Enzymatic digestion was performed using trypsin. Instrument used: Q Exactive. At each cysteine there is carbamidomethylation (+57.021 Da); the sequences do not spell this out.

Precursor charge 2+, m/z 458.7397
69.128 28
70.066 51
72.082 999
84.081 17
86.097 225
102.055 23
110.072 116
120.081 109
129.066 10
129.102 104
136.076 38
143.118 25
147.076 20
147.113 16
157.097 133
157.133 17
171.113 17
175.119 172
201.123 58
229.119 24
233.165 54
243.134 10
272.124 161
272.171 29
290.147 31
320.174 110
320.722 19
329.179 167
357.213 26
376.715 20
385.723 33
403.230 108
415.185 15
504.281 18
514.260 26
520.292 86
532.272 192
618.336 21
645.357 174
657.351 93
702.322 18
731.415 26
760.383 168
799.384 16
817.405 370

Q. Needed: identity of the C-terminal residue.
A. Arginine, symbol R.

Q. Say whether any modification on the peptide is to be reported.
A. None to report.

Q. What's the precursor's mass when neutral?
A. The calculation (m/z − 1.00728) × 2 returns 915.465 Da.

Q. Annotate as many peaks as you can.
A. 175.12 y1 +R; 290.15 y2 +D; 403.23 y3 +L; 532.27 y4 +E; 645.36 y5 +L; 760.38 y6 +D; 817.41 y7 +G; 157.10 b2 +VG; 272.12 b3 +D; 514.26 y4-H2O; 129.10 a2; 201.12 DL-CO internal; 229.12 DL internal; 243.13 LE internal; 415.19 GDLE internal; 72.08 imm(V); 86.10 imm(L/I); 102.06 imm(E)

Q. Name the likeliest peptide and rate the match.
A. VGDLELDR, probability 0.99

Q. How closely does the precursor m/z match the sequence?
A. Taking 458.7404 as the calculated m/z, the error equals -1.4 ppm.